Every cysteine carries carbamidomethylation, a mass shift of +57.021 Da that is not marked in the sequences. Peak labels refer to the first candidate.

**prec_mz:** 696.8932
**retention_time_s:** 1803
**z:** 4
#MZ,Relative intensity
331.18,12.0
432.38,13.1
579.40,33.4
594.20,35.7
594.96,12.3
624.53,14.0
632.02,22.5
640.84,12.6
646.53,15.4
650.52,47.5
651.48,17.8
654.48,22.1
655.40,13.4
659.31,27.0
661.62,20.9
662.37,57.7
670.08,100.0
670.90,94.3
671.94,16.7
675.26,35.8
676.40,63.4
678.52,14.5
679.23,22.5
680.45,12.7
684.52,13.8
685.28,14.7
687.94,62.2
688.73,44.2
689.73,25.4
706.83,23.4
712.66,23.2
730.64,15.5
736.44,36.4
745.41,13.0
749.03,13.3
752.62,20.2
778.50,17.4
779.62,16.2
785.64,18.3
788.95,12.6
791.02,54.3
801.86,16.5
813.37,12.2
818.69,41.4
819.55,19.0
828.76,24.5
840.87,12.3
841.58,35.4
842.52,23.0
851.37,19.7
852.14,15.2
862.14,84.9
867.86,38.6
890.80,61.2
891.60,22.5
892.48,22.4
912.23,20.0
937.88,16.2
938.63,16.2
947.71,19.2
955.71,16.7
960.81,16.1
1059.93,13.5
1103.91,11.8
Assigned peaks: 331.18 (y3); 432.38 (y4); 579.40 (y5); 650.52 (y6); 778.50 (y8); 867.86 (y25^3); 670.08 (b13^2); 840.87 (b16^2); 890.80 (b17^2); 594.20 (b17^3); 1103.91 (b22^2); 736.44 (b22^3); 651.48 (y6 isotope)
What it could be: {"ALVIPGSVDKKTETQIVINGAAFTSPK": "99%"}
Modified residues: none
Chemical formula: C125H210N32O39
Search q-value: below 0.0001
From protein: Vitamin B12 dependent methionine synthase, activation domain (B2M23_10420, A0AAC9QUI6)
Residues: 49-75
Neutral mass: 2783.544 Da

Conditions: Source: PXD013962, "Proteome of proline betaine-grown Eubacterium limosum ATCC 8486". Taxonomy: Eubacterium limosum. The sample: strain: ATCC 8486; material: cells; medium: defined medium with 50 mM proline betaine; treatment: growth substrate proline betaine. Digest: trypsin. Run on Orbitrap Fusion. Fragments were measured at unit resolution, so match them within 0.5 m/z.